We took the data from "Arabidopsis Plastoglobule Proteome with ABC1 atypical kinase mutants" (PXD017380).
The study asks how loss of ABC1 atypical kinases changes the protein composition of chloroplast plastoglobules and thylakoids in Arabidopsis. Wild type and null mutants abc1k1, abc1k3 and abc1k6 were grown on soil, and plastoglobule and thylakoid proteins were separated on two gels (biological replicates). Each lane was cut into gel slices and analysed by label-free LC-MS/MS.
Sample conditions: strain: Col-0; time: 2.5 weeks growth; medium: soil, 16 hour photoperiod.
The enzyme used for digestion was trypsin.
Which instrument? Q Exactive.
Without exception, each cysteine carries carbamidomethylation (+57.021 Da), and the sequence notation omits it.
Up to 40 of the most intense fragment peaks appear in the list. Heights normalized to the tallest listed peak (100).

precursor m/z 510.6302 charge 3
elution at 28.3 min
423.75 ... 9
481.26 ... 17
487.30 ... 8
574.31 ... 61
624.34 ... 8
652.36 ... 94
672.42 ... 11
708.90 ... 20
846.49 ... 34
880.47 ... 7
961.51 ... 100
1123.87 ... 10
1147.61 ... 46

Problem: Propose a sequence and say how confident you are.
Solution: IIGVSVDSSGKQALR
Reliability: firm, 99%

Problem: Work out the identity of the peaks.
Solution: 487.30 = y4, 672.42 = y6, 846.49 = y8, 423.75 = y8++, 961.51 = y9, 481.26 = y9++, 1147.61 = y11, 574.31 = y11++, 652.36 = y13++, 708.90 = y14++

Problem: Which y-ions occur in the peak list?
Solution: y4, y6, y8, y9, y11, y13 and y14.